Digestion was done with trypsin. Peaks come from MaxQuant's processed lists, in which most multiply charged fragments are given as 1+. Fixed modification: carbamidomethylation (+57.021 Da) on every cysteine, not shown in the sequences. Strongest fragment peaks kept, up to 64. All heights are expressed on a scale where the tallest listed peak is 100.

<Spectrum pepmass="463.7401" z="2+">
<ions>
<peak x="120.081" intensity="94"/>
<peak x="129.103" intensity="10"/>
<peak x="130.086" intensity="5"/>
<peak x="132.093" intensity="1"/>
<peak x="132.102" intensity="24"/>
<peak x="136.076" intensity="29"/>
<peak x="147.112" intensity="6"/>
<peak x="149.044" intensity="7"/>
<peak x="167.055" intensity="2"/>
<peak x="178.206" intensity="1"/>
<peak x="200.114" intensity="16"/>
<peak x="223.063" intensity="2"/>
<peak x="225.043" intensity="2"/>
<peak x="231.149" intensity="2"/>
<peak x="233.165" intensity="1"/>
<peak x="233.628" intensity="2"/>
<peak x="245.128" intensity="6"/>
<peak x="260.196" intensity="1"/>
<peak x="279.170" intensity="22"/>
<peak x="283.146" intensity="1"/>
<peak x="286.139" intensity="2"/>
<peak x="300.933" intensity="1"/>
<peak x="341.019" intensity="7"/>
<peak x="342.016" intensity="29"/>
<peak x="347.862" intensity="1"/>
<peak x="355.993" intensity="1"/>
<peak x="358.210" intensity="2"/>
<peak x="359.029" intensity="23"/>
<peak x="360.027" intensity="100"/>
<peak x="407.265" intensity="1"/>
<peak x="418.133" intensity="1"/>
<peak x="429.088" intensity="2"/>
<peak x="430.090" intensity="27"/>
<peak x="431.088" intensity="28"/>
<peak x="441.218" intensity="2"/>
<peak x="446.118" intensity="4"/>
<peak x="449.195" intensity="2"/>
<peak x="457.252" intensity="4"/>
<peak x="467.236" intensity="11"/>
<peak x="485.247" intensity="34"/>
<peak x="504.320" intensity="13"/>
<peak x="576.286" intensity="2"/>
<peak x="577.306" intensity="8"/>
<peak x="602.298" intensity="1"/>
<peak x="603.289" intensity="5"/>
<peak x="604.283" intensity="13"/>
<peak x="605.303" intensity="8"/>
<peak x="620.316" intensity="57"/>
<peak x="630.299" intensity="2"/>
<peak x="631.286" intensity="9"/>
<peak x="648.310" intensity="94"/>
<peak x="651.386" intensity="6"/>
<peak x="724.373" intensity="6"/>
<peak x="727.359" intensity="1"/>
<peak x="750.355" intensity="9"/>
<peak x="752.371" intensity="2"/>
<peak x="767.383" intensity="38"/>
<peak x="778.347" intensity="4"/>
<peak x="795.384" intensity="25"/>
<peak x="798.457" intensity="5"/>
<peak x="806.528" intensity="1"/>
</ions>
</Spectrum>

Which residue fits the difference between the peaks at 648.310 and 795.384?
The residue matching the gap of 147.074 is phenylalanine (F), residue mass 147.068.

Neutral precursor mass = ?
Taking the proton mass 1.00728 off the m/z and then multiplying by 2 gives 925.466 Da.

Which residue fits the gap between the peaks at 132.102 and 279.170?
The interval measures 147.068 and matches phenylalanine (F), residue mass 147.068.

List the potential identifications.
(+43.01)-RPSTYFL (85%); other (15%)

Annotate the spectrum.
Imm-F 120.081
y1 132.102
Imm-Y 136.076
b1 200.114
y2 279.170
internal PST 286.139
a4 457.252
b4-H2O 467.236
b4 485.247
a5 620.316
b5-H2O 630.299
b5-NH3 631.286
b5 648.310
y6 727.359
a6 767.383
b6-NH3 778.347
b6 795.384

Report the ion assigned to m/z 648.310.
That's b5 at m/z 648.310, in other words the first 5 residues (RPSTY), charge 1+.

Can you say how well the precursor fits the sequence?
The theoretical m/z is 463.7402, which gives an error of -0.1 ppm.